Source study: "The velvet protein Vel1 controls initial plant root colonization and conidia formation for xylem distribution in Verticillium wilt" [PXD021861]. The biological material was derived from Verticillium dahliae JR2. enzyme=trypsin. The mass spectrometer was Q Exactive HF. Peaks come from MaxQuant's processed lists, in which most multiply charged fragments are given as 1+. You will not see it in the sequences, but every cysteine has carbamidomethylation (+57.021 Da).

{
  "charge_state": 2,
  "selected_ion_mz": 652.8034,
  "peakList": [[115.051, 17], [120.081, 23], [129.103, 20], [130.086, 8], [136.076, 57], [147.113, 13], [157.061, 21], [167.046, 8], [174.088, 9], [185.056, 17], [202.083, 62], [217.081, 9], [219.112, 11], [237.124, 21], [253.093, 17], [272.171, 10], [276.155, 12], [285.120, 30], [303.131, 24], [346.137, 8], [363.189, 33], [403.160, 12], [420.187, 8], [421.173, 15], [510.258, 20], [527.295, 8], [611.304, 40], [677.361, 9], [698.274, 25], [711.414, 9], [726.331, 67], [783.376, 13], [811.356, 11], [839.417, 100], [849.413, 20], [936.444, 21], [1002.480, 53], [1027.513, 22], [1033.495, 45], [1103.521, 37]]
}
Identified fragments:
  147.113 y(1)
  276.155 y(2)
  363.189 y(3)
  510.258 y(4)
  611.304 y(5)
  726.331 y(6)
  839.417 y(7)
  1002.480 y(8)
  1103.521 y(9)
  202.083 b(2)
  303.131 b(3)
  129.103 y(1)-H2O
  130.086 y(1)-NH3
  185.056 b(2)-NH3
  285.120 b(3)-H2O
  174.088 a(2)
  217.081 int(DT)
  120.081 immonium F
  136.076 immonium Y
Top candidate: SNTYLDTFSEK - near certain, 99%
Modifications: none | Formula: C57H85N13O22 | Mass error: -0.7 ppm | Explained intensity: 66% | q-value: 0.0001 | Protein: NADH-ubiquinone oxidoreductase chain 3 (nad3, Q0QJP8) | Position in protein: 126-136 | Protein's organism: Verticillium dahliae | Precursor neutral mass: 1303.592 Da